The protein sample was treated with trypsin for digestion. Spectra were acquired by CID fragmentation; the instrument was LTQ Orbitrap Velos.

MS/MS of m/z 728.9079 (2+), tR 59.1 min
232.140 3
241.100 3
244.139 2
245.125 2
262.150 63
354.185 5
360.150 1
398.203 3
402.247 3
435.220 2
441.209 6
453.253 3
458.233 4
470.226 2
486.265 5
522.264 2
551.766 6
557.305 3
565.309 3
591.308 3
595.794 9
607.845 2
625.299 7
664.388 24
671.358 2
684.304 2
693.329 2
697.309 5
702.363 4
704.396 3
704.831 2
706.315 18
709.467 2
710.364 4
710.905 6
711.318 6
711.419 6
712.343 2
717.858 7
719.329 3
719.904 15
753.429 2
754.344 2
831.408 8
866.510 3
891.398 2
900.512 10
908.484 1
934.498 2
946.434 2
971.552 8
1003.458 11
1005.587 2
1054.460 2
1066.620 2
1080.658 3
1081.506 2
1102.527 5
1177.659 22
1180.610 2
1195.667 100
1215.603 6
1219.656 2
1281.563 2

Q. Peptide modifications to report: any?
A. The answer is no.

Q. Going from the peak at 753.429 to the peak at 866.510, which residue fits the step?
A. A residue mass of 113.084, that of leucine or isoleucine (L/I), matches the observed gap of 113.081.

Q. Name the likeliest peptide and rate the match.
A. ELSRAPVLTLDSR
Estimated confidence: secure, 99%

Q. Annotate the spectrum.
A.
y2 +SR	262.15
y5 +TLD	591.31
y6 +L	704.40
y8 +PV	900.51
y9 +A	971.55
y11^2 +SR	607.85
y12^2 +L	664.39
b4	486.27
b5 +A	557.31
b7 +PV	753.43
b8 +L	866.51
b11 +TLD	1195.67
y2-H2O	244.14
y2-NH3	245.13
y3-NH3	360.15
b11-H2O	1177.66
parent-H2O^2	719.90

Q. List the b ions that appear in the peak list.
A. b4, b5, b7, b8 and b11.